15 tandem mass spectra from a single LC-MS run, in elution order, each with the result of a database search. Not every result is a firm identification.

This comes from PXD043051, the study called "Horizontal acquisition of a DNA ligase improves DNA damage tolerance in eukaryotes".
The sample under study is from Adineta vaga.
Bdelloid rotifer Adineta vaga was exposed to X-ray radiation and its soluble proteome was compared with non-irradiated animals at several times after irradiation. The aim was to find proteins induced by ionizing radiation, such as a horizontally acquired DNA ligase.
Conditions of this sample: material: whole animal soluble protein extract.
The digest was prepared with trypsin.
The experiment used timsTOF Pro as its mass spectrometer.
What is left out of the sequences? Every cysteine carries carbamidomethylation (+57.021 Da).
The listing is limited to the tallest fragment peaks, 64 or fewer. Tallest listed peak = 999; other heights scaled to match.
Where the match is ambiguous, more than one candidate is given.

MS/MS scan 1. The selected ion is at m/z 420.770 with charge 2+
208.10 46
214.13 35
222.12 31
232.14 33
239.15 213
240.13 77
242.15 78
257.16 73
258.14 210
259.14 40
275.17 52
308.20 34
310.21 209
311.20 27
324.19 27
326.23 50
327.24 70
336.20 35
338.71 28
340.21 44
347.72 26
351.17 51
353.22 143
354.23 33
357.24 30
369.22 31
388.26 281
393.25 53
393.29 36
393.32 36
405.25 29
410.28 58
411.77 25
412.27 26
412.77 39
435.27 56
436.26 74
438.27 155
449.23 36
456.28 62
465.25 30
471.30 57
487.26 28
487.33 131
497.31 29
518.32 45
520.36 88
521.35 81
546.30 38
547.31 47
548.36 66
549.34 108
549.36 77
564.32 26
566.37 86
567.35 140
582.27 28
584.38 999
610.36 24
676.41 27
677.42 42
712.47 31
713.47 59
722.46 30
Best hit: KQPVLQK
How sure: 0.85
Also possible: something else [0.15]
Fragment annotation: b2-H2O+ 239.15, b2-NH3+ 240.13, int. LQ 242.15, b2+ 257.16, y2-NH3+ 258.14, int. PVL 310.21, b3-H2O+ 336.20, b6-H2O++ 338.71, b6++ 347.72, y3+ 388.26, prec-H2O++ 411.77, prec-H2O++ isotope 412.27, b4-H2O+ 435.27, b4-NH3+ 436.26, int. QPVL 438.27, y4+ 487.33, b5-H2O+ 548.36, b5-NH3+ 549.34, b5+ 566.37, y5-NH3+ 567.35, y5+ 584.38, b6-H2O+ 676.41

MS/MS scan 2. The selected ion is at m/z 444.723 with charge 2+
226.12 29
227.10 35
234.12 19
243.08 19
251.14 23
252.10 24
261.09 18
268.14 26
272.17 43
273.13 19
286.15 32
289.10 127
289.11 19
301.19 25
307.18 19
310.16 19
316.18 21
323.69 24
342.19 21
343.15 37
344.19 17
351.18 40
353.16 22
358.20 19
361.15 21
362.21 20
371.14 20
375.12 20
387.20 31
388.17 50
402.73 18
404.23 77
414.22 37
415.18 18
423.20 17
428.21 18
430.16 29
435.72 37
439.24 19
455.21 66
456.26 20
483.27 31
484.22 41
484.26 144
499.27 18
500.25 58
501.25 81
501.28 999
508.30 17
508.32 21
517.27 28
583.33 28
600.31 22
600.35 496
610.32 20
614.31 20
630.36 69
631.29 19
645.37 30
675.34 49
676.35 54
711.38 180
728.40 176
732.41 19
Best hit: CQVPTQR
How sure: 0.80
Also possible: something else [0.20]
Fragment annotation: y4++ 251.14, y2-NH3+ 286.15, b2+ 289.10, b3-NH3+ 371.14, y3-NH3+ 387.20, b3+ 388.17, y3+ 404.23, prec-H2O++ 435.72, y4-H2O+ 483.27, y4-NH3+ 484.26, y4+ 501.28, y5-NH3+ 583.33, y5+ 600.35, y6-NH3+ 711.38, y6+ 728.40

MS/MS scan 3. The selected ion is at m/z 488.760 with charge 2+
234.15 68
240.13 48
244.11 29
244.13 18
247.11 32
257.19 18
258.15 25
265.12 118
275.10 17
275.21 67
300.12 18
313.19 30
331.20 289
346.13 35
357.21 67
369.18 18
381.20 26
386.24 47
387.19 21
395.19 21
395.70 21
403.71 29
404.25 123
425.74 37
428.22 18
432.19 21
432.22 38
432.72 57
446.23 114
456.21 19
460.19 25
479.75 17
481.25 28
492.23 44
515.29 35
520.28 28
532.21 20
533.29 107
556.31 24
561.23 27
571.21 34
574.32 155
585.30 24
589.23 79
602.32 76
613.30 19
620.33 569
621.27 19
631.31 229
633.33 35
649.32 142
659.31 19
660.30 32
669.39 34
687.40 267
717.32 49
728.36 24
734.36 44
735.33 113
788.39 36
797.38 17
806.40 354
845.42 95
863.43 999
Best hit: IGWSEEKK
How sure: 0.98
Fragment annotation: int. GW 244.11, y4-H2O++ 258.15, y2+ 275.21, int. SEE 346.13, int. EEK-H2O 369.18, y3-H2O+ 386.24, int. EEK 387.19, y6-NH3++ 395.19, y6++ 403.71, y3+ 404.25, y7++ 432.22, prec-H2O++ 479.75, y4-H2O+ 515.29, y4+ 533.29, y5-H2O+ 602.32, y5+ 620.33, y6-H2O+ 788.39, y6+ 806.40, y7-H2O+ 845.42, y7+ 863.43

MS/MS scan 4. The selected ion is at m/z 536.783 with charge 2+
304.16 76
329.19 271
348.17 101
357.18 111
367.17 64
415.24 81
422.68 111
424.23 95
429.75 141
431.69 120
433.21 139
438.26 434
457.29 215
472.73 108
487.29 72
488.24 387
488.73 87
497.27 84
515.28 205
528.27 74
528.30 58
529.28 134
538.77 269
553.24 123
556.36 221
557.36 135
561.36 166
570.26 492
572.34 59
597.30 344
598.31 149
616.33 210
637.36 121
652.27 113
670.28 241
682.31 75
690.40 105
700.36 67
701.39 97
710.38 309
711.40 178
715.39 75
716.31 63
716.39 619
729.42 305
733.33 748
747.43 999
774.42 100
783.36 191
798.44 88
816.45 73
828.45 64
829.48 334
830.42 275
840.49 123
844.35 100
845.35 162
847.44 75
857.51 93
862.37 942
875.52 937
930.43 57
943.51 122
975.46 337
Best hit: NELCVKPGR
How sure: 0.85
Also possible: something else [0.15]
Fragment annotation: y3+ 329.19, b3+ 357.18, y7++ 415.24, y4+ 457.29, prec-NH3++ 528.27, y5+ 556.36, y6+ 716.39, y7+ 829.48

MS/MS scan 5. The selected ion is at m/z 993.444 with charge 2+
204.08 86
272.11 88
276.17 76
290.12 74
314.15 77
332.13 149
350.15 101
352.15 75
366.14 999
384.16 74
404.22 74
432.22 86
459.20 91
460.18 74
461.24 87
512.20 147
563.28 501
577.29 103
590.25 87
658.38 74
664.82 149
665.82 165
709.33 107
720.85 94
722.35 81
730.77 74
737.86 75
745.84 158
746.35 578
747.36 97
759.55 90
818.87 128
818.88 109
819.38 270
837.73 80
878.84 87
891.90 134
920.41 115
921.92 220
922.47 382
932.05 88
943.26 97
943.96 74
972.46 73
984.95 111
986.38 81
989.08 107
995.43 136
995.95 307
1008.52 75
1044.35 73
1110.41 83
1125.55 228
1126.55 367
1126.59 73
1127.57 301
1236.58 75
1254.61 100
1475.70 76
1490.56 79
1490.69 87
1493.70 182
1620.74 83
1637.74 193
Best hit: none found

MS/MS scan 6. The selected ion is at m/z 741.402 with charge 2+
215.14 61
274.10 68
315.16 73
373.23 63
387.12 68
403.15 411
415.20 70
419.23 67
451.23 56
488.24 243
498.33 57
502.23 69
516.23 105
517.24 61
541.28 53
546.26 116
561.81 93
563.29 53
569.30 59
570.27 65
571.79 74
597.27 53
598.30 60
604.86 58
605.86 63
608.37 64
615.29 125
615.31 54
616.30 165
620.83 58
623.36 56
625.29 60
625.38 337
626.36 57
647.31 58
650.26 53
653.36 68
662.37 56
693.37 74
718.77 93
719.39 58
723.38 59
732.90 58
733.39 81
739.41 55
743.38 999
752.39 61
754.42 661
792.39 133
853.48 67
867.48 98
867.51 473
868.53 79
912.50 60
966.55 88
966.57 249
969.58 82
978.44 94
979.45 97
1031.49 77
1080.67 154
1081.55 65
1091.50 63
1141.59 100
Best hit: no peptide assigned

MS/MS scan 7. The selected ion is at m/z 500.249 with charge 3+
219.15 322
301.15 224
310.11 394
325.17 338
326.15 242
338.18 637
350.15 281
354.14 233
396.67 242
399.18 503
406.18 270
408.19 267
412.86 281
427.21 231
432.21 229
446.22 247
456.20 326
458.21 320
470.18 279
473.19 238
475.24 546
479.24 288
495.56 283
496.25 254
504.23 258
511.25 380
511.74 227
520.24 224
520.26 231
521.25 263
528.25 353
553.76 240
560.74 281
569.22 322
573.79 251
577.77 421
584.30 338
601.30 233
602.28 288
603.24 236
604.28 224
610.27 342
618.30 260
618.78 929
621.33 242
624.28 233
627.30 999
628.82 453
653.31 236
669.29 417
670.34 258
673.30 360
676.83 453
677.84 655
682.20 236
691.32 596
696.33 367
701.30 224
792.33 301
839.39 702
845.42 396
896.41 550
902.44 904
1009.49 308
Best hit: no confident match

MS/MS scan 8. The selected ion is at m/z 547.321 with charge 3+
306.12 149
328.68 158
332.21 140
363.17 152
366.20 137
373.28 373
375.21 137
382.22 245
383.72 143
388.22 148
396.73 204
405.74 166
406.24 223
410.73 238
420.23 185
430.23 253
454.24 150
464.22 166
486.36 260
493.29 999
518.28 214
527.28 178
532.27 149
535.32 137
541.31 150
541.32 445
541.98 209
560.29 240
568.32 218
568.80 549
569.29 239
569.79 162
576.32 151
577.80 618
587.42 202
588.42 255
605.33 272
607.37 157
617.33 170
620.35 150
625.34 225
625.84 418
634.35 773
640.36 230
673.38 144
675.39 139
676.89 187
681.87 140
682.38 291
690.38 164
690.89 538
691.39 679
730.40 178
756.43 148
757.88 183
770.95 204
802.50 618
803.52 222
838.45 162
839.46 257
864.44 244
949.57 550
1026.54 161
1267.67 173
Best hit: LHNKPTFSQTILLK
How sure: 0.55
Also possible: LHNKPTFSQTLLLK [0.30]; something else [0.15]
These differ only by I and L, which have the same mass.
Fragment annotation (best match): int. FSQ 363.17, y3+ 373.28, b7-H2O++ 410.73, int. SQTI 430.23, b8-H2O++ 454.24, int. TFSQ 464.22, y4+ 486.36, b4+ 493.29, b9-H2O++ 518.28, b9++ 527.28, prec-H2O+++ 541.32, b10-H2O++ 568.80, b10-NH3++ 569.29, b10++ 577.80, y5+ 587.42, b11-H2O++ 625.34, b11-NH3++ 625.84, b11++ 634.35, b6-H2O+ 673.38, b12-H2O++ 681.87, b12-NH3++ 682.38, b12++ 690.89, b6+ 691.39, y7+ 802.50, b7+ 838.45, y8+ 949.57, b11+ 1267.67

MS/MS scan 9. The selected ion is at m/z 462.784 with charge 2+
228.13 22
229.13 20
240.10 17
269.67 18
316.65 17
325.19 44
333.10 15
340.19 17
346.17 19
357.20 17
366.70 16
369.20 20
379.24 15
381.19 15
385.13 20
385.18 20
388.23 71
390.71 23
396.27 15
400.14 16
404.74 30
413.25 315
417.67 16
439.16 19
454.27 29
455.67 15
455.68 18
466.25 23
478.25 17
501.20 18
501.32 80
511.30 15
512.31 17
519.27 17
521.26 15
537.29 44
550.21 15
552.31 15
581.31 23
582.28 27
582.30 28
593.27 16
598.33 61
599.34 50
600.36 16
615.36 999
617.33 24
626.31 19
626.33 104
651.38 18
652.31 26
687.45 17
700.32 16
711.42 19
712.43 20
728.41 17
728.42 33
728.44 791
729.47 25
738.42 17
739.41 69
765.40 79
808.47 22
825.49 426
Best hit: VPINLNVR
How sure: 0.98
Fragment annotation: int. IN 228.13, int. PIN 325.19, y3+ 388.23, y7-NH3++ 404.74, y7++ 413.25, prec-NH3++ 454.27, y4+ 501.32, y5-NH3+ 598.33, y5+ 615.36, b6+ 651.38, y6+ 728.44, y7-NH3+ 808.47, y7+ 825.49

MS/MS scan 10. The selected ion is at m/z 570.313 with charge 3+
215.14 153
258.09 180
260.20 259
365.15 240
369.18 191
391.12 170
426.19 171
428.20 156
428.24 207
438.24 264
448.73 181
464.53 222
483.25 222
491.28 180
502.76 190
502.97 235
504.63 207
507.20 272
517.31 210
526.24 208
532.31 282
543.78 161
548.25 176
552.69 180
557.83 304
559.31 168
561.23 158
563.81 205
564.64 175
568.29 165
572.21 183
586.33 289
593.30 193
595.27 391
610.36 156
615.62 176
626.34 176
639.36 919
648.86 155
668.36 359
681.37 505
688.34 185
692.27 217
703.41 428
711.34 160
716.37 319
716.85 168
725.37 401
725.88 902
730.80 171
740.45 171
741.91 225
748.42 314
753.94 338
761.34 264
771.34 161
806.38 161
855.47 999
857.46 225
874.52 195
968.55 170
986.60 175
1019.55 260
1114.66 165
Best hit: DSTKYPLRPLYDLK
How sure: 0.95
Fragment annotation: y2+ 260.20, y9++ 557.83, prec-NH3+++ 564.64, b10++ 586.33, b5+ 595.27, y10++ 639.36, y11++ 703.41, b12-H2O++ 716.37, b12++ 725.37, y6+ 748.42, y12++ 753.94, y9+ 1114.66

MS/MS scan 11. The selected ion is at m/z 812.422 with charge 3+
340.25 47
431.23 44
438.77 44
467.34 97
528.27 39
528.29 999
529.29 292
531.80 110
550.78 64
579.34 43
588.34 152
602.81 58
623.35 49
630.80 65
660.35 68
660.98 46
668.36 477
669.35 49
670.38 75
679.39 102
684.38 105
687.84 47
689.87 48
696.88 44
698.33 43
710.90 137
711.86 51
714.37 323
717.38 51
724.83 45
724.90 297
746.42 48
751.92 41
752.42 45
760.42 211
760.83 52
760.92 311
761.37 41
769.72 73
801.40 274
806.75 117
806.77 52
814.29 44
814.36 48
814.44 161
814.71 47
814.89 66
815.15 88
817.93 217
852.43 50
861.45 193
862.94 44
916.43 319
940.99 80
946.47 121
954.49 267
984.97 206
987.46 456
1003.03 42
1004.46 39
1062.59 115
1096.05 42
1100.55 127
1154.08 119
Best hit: no peptide assigned

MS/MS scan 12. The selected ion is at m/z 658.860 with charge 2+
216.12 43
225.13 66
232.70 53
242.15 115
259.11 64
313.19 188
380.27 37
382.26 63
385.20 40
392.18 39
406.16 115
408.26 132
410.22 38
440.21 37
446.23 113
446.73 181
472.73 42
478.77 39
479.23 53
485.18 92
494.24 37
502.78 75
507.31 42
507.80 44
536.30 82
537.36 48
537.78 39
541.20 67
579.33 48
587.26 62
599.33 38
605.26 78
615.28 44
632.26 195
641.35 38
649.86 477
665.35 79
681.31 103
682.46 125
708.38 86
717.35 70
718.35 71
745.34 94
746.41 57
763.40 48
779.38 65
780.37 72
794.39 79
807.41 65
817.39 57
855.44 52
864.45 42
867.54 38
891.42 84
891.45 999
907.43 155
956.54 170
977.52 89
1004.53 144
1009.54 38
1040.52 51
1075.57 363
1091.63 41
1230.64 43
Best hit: no confident match

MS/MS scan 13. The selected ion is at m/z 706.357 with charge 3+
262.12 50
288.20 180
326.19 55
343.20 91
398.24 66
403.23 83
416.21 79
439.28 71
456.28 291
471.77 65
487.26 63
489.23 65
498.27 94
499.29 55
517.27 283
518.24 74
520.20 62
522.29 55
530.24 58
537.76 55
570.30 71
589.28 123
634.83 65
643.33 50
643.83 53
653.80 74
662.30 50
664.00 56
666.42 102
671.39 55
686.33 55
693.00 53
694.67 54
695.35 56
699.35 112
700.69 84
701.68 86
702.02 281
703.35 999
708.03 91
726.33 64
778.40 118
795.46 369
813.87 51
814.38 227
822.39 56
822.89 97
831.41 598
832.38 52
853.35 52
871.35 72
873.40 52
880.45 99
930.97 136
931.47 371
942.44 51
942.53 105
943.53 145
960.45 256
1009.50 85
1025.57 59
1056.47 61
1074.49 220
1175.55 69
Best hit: no reliable match

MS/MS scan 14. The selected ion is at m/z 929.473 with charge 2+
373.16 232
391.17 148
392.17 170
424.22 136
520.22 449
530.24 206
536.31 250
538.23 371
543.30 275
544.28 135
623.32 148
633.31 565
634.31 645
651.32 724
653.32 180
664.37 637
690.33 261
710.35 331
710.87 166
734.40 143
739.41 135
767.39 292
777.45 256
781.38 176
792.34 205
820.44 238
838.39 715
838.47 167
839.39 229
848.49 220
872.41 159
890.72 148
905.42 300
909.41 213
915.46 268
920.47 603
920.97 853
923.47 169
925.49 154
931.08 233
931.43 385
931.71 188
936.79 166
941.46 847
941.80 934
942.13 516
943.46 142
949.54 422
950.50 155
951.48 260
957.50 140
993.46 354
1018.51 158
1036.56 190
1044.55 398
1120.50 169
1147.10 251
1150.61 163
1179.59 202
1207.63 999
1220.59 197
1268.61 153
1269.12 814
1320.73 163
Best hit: no peptide assigned

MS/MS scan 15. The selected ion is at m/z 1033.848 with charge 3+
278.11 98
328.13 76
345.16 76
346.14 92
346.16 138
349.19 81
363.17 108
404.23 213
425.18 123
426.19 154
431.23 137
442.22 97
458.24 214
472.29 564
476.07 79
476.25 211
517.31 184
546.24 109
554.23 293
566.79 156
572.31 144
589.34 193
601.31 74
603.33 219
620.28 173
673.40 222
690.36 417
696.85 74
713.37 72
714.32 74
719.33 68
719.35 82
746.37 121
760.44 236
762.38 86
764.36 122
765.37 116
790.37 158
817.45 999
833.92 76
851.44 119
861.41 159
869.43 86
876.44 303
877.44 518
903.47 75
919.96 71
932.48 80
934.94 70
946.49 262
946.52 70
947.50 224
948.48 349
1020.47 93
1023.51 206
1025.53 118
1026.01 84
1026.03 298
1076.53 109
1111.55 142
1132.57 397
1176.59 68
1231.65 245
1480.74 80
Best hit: not identified